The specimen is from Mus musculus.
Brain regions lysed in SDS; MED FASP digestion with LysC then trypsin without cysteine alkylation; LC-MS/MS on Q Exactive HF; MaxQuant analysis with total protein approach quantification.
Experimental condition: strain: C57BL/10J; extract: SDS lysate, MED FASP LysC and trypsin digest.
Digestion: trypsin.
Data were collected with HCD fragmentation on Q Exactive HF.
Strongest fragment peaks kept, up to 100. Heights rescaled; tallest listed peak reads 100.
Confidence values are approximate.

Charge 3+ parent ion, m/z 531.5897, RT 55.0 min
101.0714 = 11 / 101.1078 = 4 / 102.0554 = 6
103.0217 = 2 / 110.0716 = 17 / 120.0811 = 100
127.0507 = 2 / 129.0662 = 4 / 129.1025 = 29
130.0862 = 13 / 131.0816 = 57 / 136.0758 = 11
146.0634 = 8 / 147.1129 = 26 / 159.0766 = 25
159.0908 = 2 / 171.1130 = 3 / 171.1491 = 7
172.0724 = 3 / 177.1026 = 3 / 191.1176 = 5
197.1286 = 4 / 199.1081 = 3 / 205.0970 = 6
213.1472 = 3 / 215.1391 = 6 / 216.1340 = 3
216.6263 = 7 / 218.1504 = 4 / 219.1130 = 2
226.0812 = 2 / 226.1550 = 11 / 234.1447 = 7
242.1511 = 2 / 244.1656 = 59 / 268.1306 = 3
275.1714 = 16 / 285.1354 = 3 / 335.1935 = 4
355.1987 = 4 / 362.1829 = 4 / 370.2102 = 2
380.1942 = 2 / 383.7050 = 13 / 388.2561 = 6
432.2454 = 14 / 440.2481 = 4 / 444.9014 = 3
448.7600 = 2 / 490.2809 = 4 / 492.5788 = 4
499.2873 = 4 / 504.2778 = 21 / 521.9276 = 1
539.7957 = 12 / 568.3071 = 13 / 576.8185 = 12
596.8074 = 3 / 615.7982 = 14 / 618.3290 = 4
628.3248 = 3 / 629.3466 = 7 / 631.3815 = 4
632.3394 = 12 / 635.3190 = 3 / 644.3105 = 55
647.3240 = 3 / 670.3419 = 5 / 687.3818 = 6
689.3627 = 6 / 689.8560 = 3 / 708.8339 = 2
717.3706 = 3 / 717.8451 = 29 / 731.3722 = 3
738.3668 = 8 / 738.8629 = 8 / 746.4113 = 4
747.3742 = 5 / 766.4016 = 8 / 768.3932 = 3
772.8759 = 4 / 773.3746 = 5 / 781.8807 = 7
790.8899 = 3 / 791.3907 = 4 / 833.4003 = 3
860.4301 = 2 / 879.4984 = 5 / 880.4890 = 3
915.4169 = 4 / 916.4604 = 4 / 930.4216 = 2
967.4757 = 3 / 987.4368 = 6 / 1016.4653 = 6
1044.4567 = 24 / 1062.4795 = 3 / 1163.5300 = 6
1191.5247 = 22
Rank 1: SAFGGGYYRGGFEPK, 90%
Modifications: none; Error: +3.3 ppm; Matched intensity: 51%; Observed mass: 1591.747 Da; Order taken from the database: S1-A2, G5-G10, G11-E13
Fragment annotation:
147.1129: y1
244.1656: y2
615.7982: y11++
644.3105: y12++
717.8451: y13++
159.0766: b2
1016.4653: b10
129.1025: y1-H2O
130.0862: y1-NH3
226.1550: y2-H2O
355.1987: y3-H2O
708.8339: y13-H2O++
131.0816: a2
172.0724: int(GGG)
177.1026: int(FG-CO)
191.1176: int(AF-CO)
205.0970: int(FG)
219.1130: int(AF)
101.1078: Imm-K
102.0554: Imm-E
120.0811: Imm-F
136.0758: Imm-Y